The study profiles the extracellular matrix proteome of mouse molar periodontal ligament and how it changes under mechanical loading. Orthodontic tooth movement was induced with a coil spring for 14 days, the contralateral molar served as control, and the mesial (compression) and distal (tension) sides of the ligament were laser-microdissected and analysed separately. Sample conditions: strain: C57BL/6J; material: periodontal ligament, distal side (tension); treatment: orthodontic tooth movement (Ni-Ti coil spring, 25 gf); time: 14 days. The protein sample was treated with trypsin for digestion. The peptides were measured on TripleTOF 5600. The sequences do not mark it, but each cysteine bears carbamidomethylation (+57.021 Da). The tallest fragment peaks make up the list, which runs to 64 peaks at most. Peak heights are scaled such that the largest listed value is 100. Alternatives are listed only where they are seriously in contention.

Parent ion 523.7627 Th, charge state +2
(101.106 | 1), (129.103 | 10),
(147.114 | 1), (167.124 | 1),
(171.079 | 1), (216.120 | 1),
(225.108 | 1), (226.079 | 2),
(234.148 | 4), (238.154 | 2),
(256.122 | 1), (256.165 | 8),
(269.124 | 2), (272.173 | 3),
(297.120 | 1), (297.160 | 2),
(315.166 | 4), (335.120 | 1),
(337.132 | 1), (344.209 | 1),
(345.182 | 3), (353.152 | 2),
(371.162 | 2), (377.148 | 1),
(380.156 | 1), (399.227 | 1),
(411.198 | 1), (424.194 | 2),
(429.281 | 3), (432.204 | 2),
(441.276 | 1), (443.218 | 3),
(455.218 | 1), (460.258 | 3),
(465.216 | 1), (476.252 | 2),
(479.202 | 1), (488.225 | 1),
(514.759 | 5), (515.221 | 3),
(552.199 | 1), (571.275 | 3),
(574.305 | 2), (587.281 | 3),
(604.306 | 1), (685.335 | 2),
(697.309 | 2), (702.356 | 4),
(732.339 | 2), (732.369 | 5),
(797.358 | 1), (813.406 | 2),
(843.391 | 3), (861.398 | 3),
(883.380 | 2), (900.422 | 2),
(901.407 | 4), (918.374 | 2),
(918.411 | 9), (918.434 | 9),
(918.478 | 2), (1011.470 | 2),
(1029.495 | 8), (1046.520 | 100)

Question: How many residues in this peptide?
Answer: 10 residues in total.

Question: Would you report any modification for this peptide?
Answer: Modifications to report: none.

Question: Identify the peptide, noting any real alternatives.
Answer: KGEGAQNQSK [0.99]

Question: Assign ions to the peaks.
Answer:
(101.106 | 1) a1, (129.103 | 10) y1-H2O,
(147.114 | 1) y1, (167.124 | 1) n/a,
(171.079 | 1) n/a, (216.120 | 1) n/a,
(225.108 | 1) n/a, (226.079 | 2) n/a,
(234.148 | 4) y2, (238.154 | 2) n/a,
(256.122 | 1) n/a, (256.165 | 8) n/a,
(269.124 | 2) n/a, (272.173 | 3) n/a,
(297.120 | 1) n/a, (297.160 | 2) b3-H2O,
(315.166 | 4) b3, (335.120 | 1) n/a,
(337.132 | 1) n/a, (344.209 | 1) n/a,
(345.182 | 3) y3-NH3, (353.152 | 2) n/a,
(371.162 | 2) n/a, (377.148 | 1) n/a,
(380.156 | 1) n/a, (399.227 | 1) n/a,
(411.198 | 1) n/a, (424.194 | 2) n/a,
(429.281 | 3) n/a, (432.204 | 2) n/a,
(441.276 | 1) n/a, (443.218 | 3) b5,
(455.218 | 1) n/a, (460.258 | 3) n/a,
(465.216 | 1) n/a, (476.252 | 2) y4,
(479.202 | 1) n/a, (488.225 | 1) n/a,
(514.759 | 5) p-H2O^2, (515.221 | 3) n/a,
(552.199 | 1) n/a, (571.275 | 3) b6,
(574.305 | 2) n/a, (587.281 | 3) y5-NH3,
(604.306 | 1) y5, (685.335 | 2) b7,
(697.309 | 2) n/a, (702.356 | 4) n/a,
(732.339 | 2) n/a, (732.369 | 5) y7,
(797.358 | 1) n/a, (813.406 | 2) b8,
(843.391 | 3) y8-H2O, (861.398 | 3) y8,
(883.380 | 2) b9-NH3, (900.422 | 2) b9,
(901.407 | 4) y9-NH3, (918.374 | 2) n/a,
(918.411 | 9) n/a, (918.434 | 9) y9,
(918.478 | 2) n/a, (1011.470 | 2) n/a,
(1029.495 | 8) n/a, (1046.520 | 100) n/a